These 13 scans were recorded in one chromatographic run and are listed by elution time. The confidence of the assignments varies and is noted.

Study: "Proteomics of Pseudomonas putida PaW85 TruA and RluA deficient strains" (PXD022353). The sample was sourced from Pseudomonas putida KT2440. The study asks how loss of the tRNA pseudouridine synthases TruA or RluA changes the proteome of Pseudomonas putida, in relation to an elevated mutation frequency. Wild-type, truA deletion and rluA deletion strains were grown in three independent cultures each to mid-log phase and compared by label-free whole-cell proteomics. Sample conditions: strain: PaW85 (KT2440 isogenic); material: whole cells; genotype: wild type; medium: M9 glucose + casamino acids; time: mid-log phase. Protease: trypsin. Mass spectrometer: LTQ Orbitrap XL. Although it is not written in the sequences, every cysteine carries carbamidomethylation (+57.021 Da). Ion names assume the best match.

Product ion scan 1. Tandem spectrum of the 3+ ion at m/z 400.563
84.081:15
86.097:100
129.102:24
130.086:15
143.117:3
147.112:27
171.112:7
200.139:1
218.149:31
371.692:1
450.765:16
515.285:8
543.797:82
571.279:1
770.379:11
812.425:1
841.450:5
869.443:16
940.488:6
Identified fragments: 147.112 is y1 +K, 218.149 is y2 +A, 450.765 is y8^2, 515.285 is y9^2 +E, 543.797 is y10^2 +G, 171.112 is b2 +LG, 812.425 is b7, 129.102 is y1-H2O, 130.086 is y1-NH3, 200.139 is y2-H2O, 143.117 is a2, 84.081 is immonium K-NH3, 86.097 is immonium L/I
Potential peptides:
1. LGELRDQAVAK 0.98
Calculated monoisotopic mass: 1198.6670 Da
Cleavages seen: 6 of 10
Order not shown by the fragments: L4-Q7, A8-V9

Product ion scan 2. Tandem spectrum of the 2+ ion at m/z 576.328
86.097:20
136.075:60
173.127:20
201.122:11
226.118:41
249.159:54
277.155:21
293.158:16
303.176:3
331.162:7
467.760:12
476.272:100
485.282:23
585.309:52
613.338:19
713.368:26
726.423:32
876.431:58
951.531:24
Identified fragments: 485.282 is y5, 613.338 is y6 +Q, 726.423 is y7 +L, 951.531 is y9 +PQ, 476.272 is y9^2, 201.122 is b2 +VT, 467.760 is y9-NH3^2, 173.127 is a2, 226.118 is int. PQ, 86.097 is immonium L/I
Potential peptides:
1. VTPQLQGPVGR 0.90
Calculated monoisotopic mass: 1150.6459 Da
Cleavages seen: 4 of 10
Order not shown by the fragments: V1-T2, P3-Q4, G7-R11

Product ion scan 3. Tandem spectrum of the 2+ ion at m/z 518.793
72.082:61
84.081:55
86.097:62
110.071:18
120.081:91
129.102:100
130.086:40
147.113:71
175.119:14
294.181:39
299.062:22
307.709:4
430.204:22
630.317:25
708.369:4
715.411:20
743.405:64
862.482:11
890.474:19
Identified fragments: 147.113 is y1 +K, 294.181 is y2 +F, 430.204 is b4, 630.317 is b6 +IS, 743.405 is b7 +L, 890.474 is b8 +F, 129.102 is y1-H2O, 130.086 is y1-NH3, 715.411 is a7, 862.482 is a8, 84.081 is immonium K-NH3, 86.097 is immonium L/I, 120.081 is immonium F
Potential peptides:
1. RTGDISLFK 0.90
Calculated monoisotopic mass: 1035.5713 Da
Cleavages seen: 4 of 8
Order not shown by the fragments: R1-D4, I5-S6

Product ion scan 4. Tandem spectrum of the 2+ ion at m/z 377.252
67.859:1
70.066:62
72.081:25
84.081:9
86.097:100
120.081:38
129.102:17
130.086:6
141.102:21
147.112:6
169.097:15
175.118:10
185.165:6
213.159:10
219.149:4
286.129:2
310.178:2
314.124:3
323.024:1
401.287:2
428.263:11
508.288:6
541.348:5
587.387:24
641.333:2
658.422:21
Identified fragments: 175.118 is y1 +R, 428.263 is y4 +PGV, 541.348 is y5 +L, 213.159 is b2 +VL, 185.165 is a2, 70.066 is immonium P, 72.081 is immonium V, 86.097 is immonium L/I
Potential peptides:
1. VLLPGVR 0.30

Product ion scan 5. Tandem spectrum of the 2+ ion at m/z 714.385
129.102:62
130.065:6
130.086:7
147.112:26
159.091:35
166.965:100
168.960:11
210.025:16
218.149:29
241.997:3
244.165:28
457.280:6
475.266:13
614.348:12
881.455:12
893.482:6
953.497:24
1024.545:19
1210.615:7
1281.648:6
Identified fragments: 147.112 is y1 +K, 218.149 is y2 +A, 475.266 is y4 +AW, 614.348 is y11^2, 953.497 is b9, 1024.545 is b10 +A, 1210.615 is b11 +W, 1281.648 is b12 +A, 129.102 is y1-H2O, 130.086 is y1-NH3, 159.091 is immonium W
Potential peptides:
1. AEGRLPTLDAWAK 0.90
Calculated monoisotopic mass: 1426.7569 Da
Cleavages seen: 5 of 12
Order not shown by the fragments: A1-E2, G3-D9

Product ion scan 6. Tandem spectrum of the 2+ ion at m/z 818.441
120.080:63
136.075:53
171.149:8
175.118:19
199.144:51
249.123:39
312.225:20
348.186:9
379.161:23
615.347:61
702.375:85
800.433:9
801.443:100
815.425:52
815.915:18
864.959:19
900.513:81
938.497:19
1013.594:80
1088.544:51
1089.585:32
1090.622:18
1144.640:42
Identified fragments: 348.186 is y4, 615.347 is y7 +GPL, 702.375 is y8 +S, 801.443 is y9 +V, 900.513 is y10 +V, 1013.594 is y11 +L, 1144.640 is y12 +M, 379.161 is b3 +YSQ, 171.149 is int. VV-CO, 199.144 is int. VV, 312.225 is int. LVV, 136.075 is immonium Y
Potential peptides:
1. YSQLMLVVSGPLGSGK 0.98
Calculated monoisotopic mass: 1634.8702 Da
Cleavages seen: 8 of 15
Order not shown by the fragments: Y1-Q3, G10-L12, G13-K16

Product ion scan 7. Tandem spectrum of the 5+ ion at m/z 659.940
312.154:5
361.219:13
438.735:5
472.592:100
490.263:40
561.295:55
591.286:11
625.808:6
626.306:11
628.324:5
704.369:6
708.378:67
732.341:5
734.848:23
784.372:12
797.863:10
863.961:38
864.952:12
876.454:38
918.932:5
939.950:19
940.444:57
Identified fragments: no assignments
Potential peptides: unknown

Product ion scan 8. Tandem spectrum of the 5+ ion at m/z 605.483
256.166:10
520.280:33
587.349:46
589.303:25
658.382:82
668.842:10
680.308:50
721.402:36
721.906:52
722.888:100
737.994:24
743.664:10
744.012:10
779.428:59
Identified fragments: no assignments
Potential peptides: none found

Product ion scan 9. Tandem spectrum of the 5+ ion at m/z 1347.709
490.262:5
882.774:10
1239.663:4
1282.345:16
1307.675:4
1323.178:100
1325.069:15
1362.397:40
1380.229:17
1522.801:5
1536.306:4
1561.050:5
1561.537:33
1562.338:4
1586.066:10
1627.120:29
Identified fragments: no assignments
Potential peptides: not identified

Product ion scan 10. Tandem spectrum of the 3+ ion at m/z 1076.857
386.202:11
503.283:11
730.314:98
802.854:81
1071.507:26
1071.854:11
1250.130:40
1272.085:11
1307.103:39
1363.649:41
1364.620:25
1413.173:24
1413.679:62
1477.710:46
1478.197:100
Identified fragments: 503.283 is y4, 1250.130 is y22^2, 730.314 is b6, 802.854 is b14^2, 1307.103 is b23^2, 1363.649 is b24^2 +I, 1413.173 is b25^2 +V, 1477.710 is b26^2 +E, 386.202 is y3-H2O, 1413.679 is b25^2+i
Potential peptides:
1. [Gln->pyro-Glu]-QRFEADARQEAFGDLVQASFYEAIVEQK 0.60

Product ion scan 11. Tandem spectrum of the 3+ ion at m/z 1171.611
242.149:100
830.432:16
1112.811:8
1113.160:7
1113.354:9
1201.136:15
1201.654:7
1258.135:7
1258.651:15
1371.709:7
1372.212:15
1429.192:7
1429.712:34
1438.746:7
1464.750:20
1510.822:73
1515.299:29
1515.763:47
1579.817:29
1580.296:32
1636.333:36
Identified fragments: 1510.822 is y16, 1258.135 is y25^2, 1371.709 is y27^2 +NL, 1464.750 is y29^2 +AD, 1515.299 is y30^2 +T, 1579.817 is y31^2 +E, 1636.333 is y32^2 +I, 242.149 is b2 +LQ, 1372.212 is y27^2+i
Potential peptides:
1. LQIETADNLDELYDALGKPSGPVLAAAGLVSSER 0.60

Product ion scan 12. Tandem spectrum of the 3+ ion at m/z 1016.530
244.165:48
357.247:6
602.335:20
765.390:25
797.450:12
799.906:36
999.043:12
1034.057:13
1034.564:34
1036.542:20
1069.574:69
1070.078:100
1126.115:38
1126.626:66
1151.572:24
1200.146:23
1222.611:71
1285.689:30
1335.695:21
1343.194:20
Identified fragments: 244.165 is y2 +PK, 357.247 is y3 +L, 602.335 is y6 +GGM, 765.390 is y7 +Y, 1036.542 is y10 +GTI, 1151.572 is y11 +D, 1222.611 is y12 +A, 1335.695 is y13 +I, 797.450 is b8
Potential peptides:
1. QGQVLTGLTTEQVNELIADGTIYGGMLPK isolated at M+1 0.85
Calculated monoisotopic mass: 3045.5693 Da
Cleavages seen: 9 of 28
Order not shown by the fragments: Q1-L8, T9-L16, G20-I22, G24-M26, P28-K29

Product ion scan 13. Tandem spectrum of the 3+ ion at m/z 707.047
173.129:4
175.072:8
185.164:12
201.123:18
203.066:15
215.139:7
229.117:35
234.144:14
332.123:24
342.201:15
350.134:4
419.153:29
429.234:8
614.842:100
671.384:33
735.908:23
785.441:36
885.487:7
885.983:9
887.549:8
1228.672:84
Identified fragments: 234.144 is y2 +SK, 887.549 is y8, 1228.672 is y11 +PED, 614.842 is y11^2, 671.384 is y12^2 +L, 735.908 is y13^2 +E, 785.441 is y14^2 +V, 885.487 is y16^2 +SL, 203.066 is b2 +DS, 350.134 is b3 +F, 332.123 is b3-H2O, 419.153 is b4-H2O, 175.072 is a2, 173.129 is int. SL-CO, 201.123 is int. SL, 229.117 is int. VE, 342.201 is int. LVE, 429.234 is int. SLVE, 885.983 is y16^2+i
Potential peptides:
1. DSFSLVELPEDGLEKLLSK 0.85
Calculated monoisotopic mass: 2118.1096 Da
Cleavages seen: 8 of 18
Order not shown by the fragments: D1-S2, S4-L5, P9-D11, G12-L17, S18-K19